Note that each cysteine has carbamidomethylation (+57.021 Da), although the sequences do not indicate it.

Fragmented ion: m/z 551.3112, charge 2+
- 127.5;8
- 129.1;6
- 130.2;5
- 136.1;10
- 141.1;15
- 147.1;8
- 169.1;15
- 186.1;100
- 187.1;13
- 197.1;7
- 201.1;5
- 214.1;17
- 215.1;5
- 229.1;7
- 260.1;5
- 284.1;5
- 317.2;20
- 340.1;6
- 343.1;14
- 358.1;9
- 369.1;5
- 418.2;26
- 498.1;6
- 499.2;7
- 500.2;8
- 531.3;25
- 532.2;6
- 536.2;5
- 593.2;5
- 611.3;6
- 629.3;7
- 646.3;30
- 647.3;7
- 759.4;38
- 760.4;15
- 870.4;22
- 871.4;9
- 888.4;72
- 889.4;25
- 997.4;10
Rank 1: NVEIDLTGLK 99%
Modified residues: none; Formula: C48H84N12O17; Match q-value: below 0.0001; Neutral mass: 1100.608 Da
Annotation:
- 127.5;8 "?"
- 129.1;6 "y1-H2O"
- 130.2;5 "?"
- 136.1;10 "?"
- 141.1;15 "?"
- 147.1;8 "y1"
- 169.1;15 "?"
- 186.1;100 "a2"
- 187.1;13 "?"
- 197.1;7 "b2-NH3"
- 201.1;5 "?"
- 214.1;17 "b2"
- 215.1;5 "?"
- 229.1;7 "?"
- 260.1;5 "y2"
- 284.1;5 "?"
- 317.2;20 "y3"
- 340.1;6 "?"
- 343.1;14 "b3"
- 358.1;9 "?"
- 369.1;5 "?"
- 418.2;26 "y4"
- 498.1;6 "?"
- 499.2;7 "?"
- 500.2;8 "?"
- 531.3;25 "y5"
- 532.2;6 "y5 M+1"
- 536.2;5 "?"
- 593.2;5 "?"
- 611.3;6 "?"
- 629.3;7 "y6-NH3"
- 646.3;30 "y6"
- 647.3;7 "y6 M+1"
- 759.4;38 "y7"
- 760.4;15 "y7 M+1"
- 870.4;22 "y8-H2O"
- 871.4;9 "?"
- 888.4;72 "y8"
- 889.4;25 "y8 M+1"
- 997.4;10 "?"

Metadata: The sample material stems from Trichodesmium erythraeum IMS101. Sample details: strain: IMS101. Protease: trypsin. Instrument for these spectra: Orbitrap Fusion. Fragment masses are of low resolution, good to about 0.5 m/z.